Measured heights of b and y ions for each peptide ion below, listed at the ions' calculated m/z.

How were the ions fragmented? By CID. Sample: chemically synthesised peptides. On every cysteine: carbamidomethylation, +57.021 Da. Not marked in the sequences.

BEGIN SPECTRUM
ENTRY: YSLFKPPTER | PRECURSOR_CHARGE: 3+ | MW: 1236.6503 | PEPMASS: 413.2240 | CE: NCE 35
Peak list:
251.103:0.16 [b2] 251.635:0.02 [y4^2] 300.161:0.04 [y5^2]
364.187:0.05 [b3] 437.743:0.21 [y7^2] 494.285:1.00 [y8^2]
502.262:0.01 [y4] 537.801:0.41 [y9^2] 599.315:0.10 [y5]
END SPECTRUM

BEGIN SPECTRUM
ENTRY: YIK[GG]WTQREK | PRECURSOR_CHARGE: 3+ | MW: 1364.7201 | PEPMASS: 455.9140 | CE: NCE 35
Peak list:
277.155:0.04 [b2] 331.185:0.02 [y5^2] 424.225:0.09 [y6^2]
432.257:0.01 [y3] 519.293:0.02 [b3] 545.294:1.00 [y7^2]
560.315:0.01 [y4] 601.836:0.11 [y8^2] 610.315:0.03 [b8^2]
661.363:0.01 [y5]
END SPECTRUM

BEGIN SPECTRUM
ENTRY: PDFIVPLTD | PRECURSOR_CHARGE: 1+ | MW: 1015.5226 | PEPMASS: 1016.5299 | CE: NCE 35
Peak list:
360.155:0.16 [b3] 445.229:1.00 [y4] 473.239:0.15 [b4]
544.298:0.34 [y5] 572.308:0.78 [b5] 669.361:0.04 [b6]
782.445:0.18 [b7] 804.450:0.02 [y7] 883.492:0.46 [b8]
919.477:0.03 [y8]
END SPECTRUM

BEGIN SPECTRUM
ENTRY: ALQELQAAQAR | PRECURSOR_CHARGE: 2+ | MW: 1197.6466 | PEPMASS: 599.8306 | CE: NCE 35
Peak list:
175.119:0.04 [y1] 185.128:0.03 [b2] 246.156:0.37 [y2]
313.187:0.12 [b3] 374.215:0.69 [y3] 379.219:0.02 [y7^2]
442.230:0.25 [b4] 443.741:0.05 [y8^2] 445.252:0.80 [y4]
507.770:0.87 [y9^2] 516.289:0.85 [y5] 555.314:0.79 [b5]
564.312:0.06 [y10^2] 644.347:1.00 [y6] 683.372:0.45 [b6]
754.409:0.55 [b7] 757.432:0.41 [y7] 825.446:0.60 [b8]
886.474:0.44 [y8] 953.505:0.44 [b9] 1014.533:0.08 [y9]
1024.542:0.19 [b10]
END SPECTRUM

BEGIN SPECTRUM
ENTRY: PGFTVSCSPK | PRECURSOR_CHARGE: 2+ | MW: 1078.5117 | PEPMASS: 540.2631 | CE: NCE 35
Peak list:
155.081:0.06 [b2] 244.166:0.11 [y2] 302.150:0.29 [b3]
331.198:0.13 [y3] 403.198:0.19 [b4] 463.226:0.06 [y8^2]
491.228:0.18 [y4] 491.737:0.04 [y9^2] 502.266:0.22 [b5]
578.260:1.00 [y5] 589.298:0.05 [b6] 677.329:0.73 [y6]
749.329:0.03 [b7] 778.376:0.92 [y7] 836.361:0.07 [b8]
925.445:0.48 [y8] 933.413:0.03 [b9] 982.466:0.53 [y9]
END SPECTRUM

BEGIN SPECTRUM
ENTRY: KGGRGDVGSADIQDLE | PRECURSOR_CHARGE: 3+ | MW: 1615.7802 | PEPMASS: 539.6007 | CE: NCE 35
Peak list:
228.638:0.01 [b5^2] 261.145:0.04 [y2] 376.171:0.03 [y3]
443.230:0.01 [b10^2] 500.744:0.04 [b11^2] 504.230:0.03 [y4]
557.286:0.19 [b12^2] 621.315:0.22 [b13^2] 670.363:0.06 [b7]
678.829:0.63 [b14^2] 727.385:0.01 [b8] 735.371:1.00 [b15^2]
744.850:0.01 [y15^2]
END SPECTRUM

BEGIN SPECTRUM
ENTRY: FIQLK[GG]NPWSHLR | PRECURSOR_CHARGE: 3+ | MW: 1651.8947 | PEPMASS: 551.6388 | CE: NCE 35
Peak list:
261.160:0.08 [b2] 389.218:0.07 [b3] 398.217:0.06 [y6^2]
425.262:0.02 [y3] 455.238:0.06 [y7^2] 502.302:0.06 [b4]
512.294:0.07 [y4] 571.311:0.01 [b8^2] 576.307:0.15 [y8^2]
614.827:0.01 [b9^2] 632.849:0.22 [y9^2] 696.878:1.00 [y10^2]
744.440:0.02 [b5] 753.420:0.06 [y11^2] 795.426:0.03 [y6]
858.483:0.02 [b6] 909.469:0.01 [y7]
END SPECTRUM

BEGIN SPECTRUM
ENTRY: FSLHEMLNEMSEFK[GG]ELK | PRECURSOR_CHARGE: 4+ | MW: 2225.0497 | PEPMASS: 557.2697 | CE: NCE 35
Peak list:
235.108:0.08 [b2] 243.129:0.05 [b4^2] 260.197:0.21 [y2]
307.650:0.02 [b5^2] 316.192:0.03 [y4^2] 332.178:0.01 [y7^3]
348.192:0.01 [b3] 373.171:0.04 [b6^2] 375.858:0.01 [y8^3]
389.239:0.22 [y3] 418.873:0.01 [y9^3] 429.713:0.10 [b7^2]
454.248:0.04 [y6^2] 456.887:0.07 [y10^3] 485.251:0.09 [b4]
486.734:0.13 [b8^2] 494.582:0.06 [y11^3] 497.764:0.17 [y7^2]
538.262:0.21 [y12^3] 551.255:0.03 [b9^2] 563.284:0.03 [y8^2]
581.276:0.01 [y13^3] 613.280:0.07 [b14^3] 614.293:0.06 [b5]
616.776:0.07 [b10^2] 626.962:0.10 [y14^3] 627.805:0.14 [y9^2]
631.377:0.24 [y4] 656.294:0.09 [b15^3] 660.292:0.08 [b11^2]
664.657:1.00 [y15^3] 684.827:0.46 [y10^2] 693.668:0.36 [y16^3]
693.989:0.82 [b16^3] 724.813:0.08 [b12^2] 741.369:0.14 [y11^2]
745.334:0.10 [b6] 778.446:0.30 [y5] 798.347:0.05 [b13^2]
806.889:0.11 [y12^2] 858.418:0.09 [b7] 871.410:0.07 [y13^2]
907.488:0.09 [y6] 919.416:0.03 [b14^2] 939.940:0.01 [y14^2]
972.461:0.04 [b8] 983.937:0.12 [b15^2] 994.520:0.15 [y7]
996.482:0.03 [y15^2] 1101.503:0.06 [b9] 1125.561:0.02 [y8]
1232.544:0.01 [b10]
END SPECTRUM

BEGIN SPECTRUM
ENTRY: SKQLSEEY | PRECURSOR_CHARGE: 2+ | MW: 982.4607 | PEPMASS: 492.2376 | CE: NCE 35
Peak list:
182.081:0.46 [y1] 216.134:0.16 [b2] 311.124:0.21 [y2]
337.179:0.01 [b6^2] 344.193:0.08 [b3] 401.701:0.19 [b7^2]
440.166:0.24 [y3] 448.722:0.01 [y7^2] 457.277:1.00 [b4]
527.198:0.72 [y4] 544.309:0.21 [b5] 640.282:0.12 [y5]
673.352:0.25 [b6] 768.341:0.30 [y6] 802.394:0.89 [b7]
END SPECTRUM

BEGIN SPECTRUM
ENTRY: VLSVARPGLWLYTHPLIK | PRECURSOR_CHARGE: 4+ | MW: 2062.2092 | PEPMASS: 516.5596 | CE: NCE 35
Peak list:
213.160:0.04 [b2] 555.659:0.07 [y14^3] 588.682:0.04 [y15^3]
617.693:1.00 [y16^3] 655.388:0.04 [y17^3]
END SPECTRUM

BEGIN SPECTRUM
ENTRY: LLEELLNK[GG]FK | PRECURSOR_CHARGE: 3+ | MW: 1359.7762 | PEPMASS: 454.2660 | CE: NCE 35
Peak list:
147.113:0.02 [y1] 227.175:0.20 [b2] 268.663:0.03 [y3^2]
294.181:0.21 [y2] 325.685:0.18 [y4^2] 356.218:0.10 [b3]
382.227:0.18 [y5^2] 438.769:0.10 [y6^2] 485.261:0.10 [b4]
503.290:0.05 [y7^2] 534.308:0.06 [b8^2] 536.319:0.17 [y3]
567.811:1.00 [y8^2] 598.345:0.41 [b5] 624.353:0.40 [y9^2]
650.362:0.45 [y4] 711.429:0.09 [b6] 763.446:0.03 [y5]
876.530:0.02 [y6]
END SPECTRUM

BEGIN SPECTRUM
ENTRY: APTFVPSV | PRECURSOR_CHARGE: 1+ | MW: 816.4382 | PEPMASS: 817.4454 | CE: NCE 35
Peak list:
302.171:0.07 [y3] 401.239:0.05 [y4] 417.213:0.13 [b4]
516.282:1.00 [b5] 613.334:0.03 [b6] 700.366:0.04 [b7]
END SPECTRUM

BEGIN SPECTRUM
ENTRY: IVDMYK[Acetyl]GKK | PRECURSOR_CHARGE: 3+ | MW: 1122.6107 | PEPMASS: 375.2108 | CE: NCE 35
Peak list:
213.160:0.10 [b2] 398.723:0.05 [y6^2] 456.236:1.00 [y7^2]
505.771:0.37 [y8^2]
END SPECTRUM

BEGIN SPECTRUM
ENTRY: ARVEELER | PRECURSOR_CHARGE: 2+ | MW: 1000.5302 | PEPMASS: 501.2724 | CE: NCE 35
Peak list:
175.119:0.52 [y1] 228.146:0.15 [b2] 293.153:0.05 [b5^2]
304.162:0.07 [y2] 327.214:0.05 [b3] 414.217:0.01 [b7^2]
417.246:0.64 [y3] 456.257:0.44 [b4] 465.754:0.09 [y7^2]
546.288:0.45 [y4] 585.299:0.69 [b5] 675.331:0.37 [y5]
698.383:0.41 [b6] 774.399:0.69 [y6] 827.426:1.00 [b7]
END SPECTRUM